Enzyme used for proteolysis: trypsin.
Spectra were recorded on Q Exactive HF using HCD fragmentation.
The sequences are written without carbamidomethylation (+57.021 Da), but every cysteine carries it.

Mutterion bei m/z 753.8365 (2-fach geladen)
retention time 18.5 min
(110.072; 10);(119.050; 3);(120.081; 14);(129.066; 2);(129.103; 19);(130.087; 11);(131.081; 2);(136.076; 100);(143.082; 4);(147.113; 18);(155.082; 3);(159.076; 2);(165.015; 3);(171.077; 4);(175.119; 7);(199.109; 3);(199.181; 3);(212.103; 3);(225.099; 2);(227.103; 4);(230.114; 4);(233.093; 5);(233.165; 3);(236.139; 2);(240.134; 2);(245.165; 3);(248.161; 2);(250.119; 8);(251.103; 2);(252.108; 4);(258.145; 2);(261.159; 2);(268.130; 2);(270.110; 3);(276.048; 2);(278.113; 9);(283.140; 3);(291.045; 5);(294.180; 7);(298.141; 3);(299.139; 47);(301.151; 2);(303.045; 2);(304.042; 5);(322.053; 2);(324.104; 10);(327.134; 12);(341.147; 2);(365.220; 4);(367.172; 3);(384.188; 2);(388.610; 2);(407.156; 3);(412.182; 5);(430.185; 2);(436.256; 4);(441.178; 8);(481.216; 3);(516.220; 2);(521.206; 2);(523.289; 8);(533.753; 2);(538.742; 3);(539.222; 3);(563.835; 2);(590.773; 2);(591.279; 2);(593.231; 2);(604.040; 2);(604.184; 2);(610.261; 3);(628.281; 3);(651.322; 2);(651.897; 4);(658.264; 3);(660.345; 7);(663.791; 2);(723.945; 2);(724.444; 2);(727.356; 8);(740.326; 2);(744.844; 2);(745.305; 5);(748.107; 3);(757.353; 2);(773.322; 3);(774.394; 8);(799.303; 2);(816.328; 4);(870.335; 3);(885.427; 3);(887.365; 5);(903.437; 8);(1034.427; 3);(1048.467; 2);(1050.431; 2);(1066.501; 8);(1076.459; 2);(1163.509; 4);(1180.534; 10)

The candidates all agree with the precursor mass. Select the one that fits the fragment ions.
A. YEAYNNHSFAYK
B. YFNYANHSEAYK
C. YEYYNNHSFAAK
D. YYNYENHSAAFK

The answer is YYNYENHSAAFK, option D. The number of matched b and y ions is 1 for A, 2 for B, 5 for C and 14 for D.

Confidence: 99%
Marked peaks:
immonium Y 136.076
a2 299.139
y1-H2O 129.103
y1 147.113
immonium F 120.081
b2 327.134
y1-NH3 130.087
y10 1180.534
immonium H 110.072
internal YN 278.113
y9 1066.501
y8 903.437
y7 774.394
internal YN-CO 250.119
b3 441.178
y5 523.289
y2 294.180
y6 660.345
y10-NH3 1163.509
internal AA 143.082
y4 436.256
internal SAA 230.114
internal NH 252.108
y3 365.220
internal SAA-H2O 212.103
internal NYE 407.156
internal HSAA 367.172
y8-H2O 885.427
y10(2+) isotope 591.279
internal SA-CO 131.081
y11-NH3(2+) 663.791
internal HS 225.099
y9(2+) 533.753
internal SA 159.076
y10(2+) 590.773